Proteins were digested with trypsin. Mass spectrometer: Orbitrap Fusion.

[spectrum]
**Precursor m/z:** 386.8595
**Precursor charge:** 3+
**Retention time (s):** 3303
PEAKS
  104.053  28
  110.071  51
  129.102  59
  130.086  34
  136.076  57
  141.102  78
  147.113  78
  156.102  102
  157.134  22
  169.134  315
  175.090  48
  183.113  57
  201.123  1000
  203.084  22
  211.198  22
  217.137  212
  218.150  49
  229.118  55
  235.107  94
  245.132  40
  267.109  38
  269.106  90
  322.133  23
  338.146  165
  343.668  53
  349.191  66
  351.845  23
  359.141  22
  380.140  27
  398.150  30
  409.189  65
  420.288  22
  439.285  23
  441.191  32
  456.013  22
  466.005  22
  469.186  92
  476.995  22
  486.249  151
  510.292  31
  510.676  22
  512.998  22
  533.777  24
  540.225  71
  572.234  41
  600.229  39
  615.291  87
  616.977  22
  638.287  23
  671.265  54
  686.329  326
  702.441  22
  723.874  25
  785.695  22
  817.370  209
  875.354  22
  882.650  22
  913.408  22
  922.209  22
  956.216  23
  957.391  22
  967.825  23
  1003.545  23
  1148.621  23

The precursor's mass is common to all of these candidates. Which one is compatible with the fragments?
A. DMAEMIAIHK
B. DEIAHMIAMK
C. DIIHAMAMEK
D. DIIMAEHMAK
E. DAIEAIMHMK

(D)
Matched ions (b and y): 1 for A, 2 for B, 4 for C, 10 for D and 1 for E.

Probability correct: 99%
Labelled peaks: imm M at 104.05; imm H at 110.07; y1-H2O at 129.10; y1-NH3 at 130.09; y1 at 147.11; int(MA-CO) at 175.09; a2 at 201.12; int(MA) at 203.08; int(IM-CO) at 217.14; y2 at 218.15; b2 at 229.12; int(IM) at 245.13; int(EH) at 267.11; int(HM) at 269.11; int(AEH) at 338.15; y6++ at 343.67; y3 at 349.19; int(EHM-H2O) at 380.14; int(EHM) at 398.15; y7++ at 409.19; int(MAEH) at 469.19; y4 at 486.25; y5 at 615.29; y6 at 686.33; y7 at 817.37